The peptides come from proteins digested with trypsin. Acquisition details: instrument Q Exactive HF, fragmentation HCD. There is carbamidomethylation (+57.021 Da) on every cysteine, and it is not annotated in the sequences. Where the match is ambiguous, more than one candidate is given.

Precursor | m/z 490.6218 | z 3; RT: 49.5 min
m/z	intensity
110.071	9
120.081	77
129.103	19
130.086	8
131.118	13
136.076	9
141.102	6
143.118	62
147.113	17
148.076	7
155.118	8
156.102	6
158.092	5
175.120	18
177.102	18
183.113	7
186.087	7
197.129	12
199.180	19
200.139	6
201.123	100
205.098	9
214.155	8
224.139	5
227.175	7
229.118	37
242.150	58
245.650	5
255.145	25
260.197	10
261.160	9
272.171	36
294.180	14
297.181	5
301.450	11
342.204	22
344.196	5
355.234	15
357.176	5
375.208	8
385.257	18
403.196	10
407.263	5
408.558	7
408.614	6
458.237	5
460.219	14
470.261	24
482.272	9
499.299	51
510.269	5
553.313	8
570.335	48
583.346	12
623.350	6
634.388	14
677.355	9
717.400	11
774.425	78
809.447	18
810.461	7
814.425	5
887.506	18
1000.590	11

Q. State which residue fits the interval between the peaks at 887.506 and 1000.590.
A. The separation is 113.084, consistent with leucine or isoleucine (L/I) at residue mass 113.084.

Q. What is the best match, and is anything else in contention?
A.
* DILQLIGFANLPR (confidence 99%)

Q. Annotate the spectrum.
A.
imm F	120.08
y1-NH3	158.09
y1	175.12
internal-GF-CO	177.10
internal-AN	186.09
internal-IL-CO	199.18
a2	201.12
internal-GF	205.10
internal-LQ-CO	214.16
internal-IL	227.18
b2	229.12
internal-LQ	242.15
y2-NH3	255.15
y2	272.17
b3	342.20
internal-ILQ	355.23
y3	385.26
b4	470.26
y4-NH3	482.27
y4	499.30
y5-NH3	553.31
y5	570.34
b5	583.35
y6	717.40
y7	774.43
y8	887.51
y9	1000.59